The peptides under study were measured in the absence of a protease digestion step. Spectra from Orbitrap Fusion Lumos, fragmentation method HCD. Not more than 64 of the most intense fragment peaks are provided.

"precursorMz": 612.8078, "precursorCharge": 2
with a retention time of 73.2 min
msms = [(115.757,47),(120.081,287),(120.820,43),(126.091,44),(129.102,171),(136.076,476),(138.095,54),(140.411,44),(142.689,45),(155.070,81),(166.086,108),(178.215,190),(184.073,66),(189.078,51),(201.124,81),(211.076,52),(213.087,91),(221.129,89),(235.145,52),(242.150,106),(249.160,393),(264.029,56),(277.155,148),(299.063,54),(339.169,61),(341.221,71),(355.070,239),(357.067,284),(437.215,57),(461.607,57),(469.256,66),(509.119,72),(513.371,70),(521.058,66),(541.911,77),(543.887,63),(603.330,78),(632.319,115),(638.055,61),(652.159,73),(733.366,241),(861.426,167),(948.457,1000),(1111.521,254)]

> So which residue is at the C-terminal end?
Phenylalanine (F).

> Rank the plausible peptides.
IYSQTYFRF [99%]

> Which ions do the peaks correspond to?
120.081 [Imm-F]; 136.076 [Imm-Y]; 166.086 [y1]; 249.160 [a2]; 277.155 [b2]; 469.256 [y3]; 632.319 [y4]; 733.366 [y5]; 861.426 [y6]; 948.457 [y7]; 1111.521 [y8]

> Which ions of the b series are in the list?
b2.

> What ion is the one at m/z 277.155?
The ion at m/z 277.155 is b2, corresponding to the first 2 residues (IY), charge 1+.

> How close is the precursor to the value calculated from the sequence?
The m/z calculates to 612.8060, so the error is +2.9 ppm.